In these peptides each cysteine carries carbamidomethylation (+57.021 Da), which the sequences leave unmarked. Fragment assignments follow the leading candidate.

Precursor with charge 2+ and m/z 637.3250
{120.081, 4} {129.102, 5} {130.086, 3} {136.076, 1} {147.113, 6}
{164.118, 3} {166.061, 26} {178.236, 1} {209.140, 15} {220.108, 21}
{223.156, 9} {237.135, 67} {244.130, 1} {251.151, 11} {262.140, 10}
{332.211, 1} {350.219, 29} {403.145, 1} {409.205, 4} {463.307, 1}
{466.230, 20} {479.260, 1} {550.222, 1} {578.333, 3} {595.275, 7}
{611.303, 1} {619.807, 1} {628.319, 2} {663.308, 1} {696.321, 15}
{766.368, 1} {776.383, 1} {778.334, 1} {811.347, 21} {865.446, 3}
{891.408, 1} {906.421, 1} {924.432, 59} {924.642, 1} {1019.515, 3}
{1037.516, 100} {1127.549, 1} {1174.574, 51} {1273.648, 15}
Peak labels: 147.113 (y1); 262.140 (y2); 409.205 (y3); 466.230 (y4); 595.275 (y5); 696.321 (y6); 811.347 (y7); 924.432 (y8); 1037.516 (y9); 1174.574 (y10); 237.135 (b2); 350.219 (b3); 463.307 (b4); 578.333 (b5); 865.446 (b8); 129.102 (y1-H2O); 130.086 (y1-NH3); 244.130 (y2-H2O); 906.421 (y8-H2O); 1019.515 (y9-H2O); 332.211 (b3-H2O); 209.140 (a2); 628.319 (p-H2O^2+); 1273.648 (p); 223.156 (internal HL-CO); 251.151 (internal HL); 403.145 (internal DTEG); 479.260 (internal HLLD); 120.081 (imm F)
Top hit: VHLLDTEGFDK
Match confidence: 99%
Chemical formula: C57H88N14O19 | Backbone bonds with an ion: 10 of 10 | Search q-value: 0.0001 | Measured neutral mass: 1272.635 Da | Residues whose order the peaks leave open: none

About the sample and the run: Species listed for the study: Spodoptera frugiperda and Trichoplusia ni. Conditions of this sample: strain: High Five; material: cells; extract: tryptic peptides, high pH reversed-phase prefractionated; method: MaxQuant Andromeda peak list, HCD FTMS. The protease here was trypsin. Charge deconvolution was applied to those fragments whose charge was readable.